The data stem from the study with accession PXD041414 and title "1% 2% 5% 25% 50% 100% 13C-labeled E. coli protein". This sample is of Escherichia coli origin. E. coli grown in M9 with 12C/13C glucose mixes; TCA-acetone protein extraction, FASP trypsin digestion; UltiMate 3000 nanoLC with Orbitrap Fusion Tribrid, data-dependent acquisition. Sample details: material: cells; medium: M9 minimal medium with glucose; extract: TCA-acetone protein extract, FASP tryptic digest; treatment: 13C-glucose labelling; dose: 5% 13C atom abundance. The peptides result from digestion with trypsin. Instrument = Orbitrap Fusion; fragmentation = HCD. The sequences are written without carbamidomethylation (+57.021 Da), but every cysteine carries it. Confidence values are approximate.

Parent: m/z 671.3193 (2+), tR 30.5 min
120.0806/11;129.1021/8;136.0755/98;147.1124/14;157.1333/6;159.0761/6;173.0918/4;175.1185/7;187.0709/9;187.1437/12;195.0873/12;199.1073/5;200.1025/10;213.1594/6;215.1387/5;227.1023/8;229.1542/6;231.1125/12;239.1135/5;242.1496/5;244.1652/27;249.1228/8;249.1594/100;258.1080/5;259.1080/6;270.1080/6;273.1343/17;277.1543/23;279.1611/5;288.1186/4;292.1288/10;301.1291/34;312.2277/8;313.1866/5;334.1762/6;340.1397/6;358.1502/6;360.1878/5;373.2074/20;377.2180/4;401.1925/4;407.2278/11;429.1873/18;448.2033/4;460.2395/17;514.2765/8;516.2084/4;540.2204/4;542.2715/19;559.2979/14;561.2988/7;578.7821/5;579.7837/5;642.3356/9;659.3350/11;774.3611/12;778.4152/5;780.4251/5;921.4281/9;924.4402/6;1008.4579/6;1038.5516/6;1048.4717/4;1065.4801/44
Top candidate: YLGSFDAQSPEK
Estimated confidence: 99%
Runners-up: nothing close
Molecular formula: C60H88N14O21
Error: -0.6 ppm
Bonds covered: 8 of 11
Protein match: Beta-1,6-galactofuranosyltransferase WbbI (wbbI, P37749)
Protein's organism: Escherichia coli
Observed mass: 1340.624 Da
Assigned peaks: 120.0806 imm F; 129.1021 y1-H2O; 136.0755 imm Y; 147.1124 y1; 159.0761 int(DA-CO); 187.0709 int(DA); 199.1073 int(PE-CO); 200.1025 int(AQ); 227.1023 int(PE); 249.1594 a2; 277.1543 b2; 292.1288 int(GSF); 334.1762 b3; 373.2074 y3; 460.2395 y4; 659.3350 y6; 774.3611 y7; 921.4281 y8; 1008.4579 y9; 1048.4717 b10-H2O; 1065.4801 y10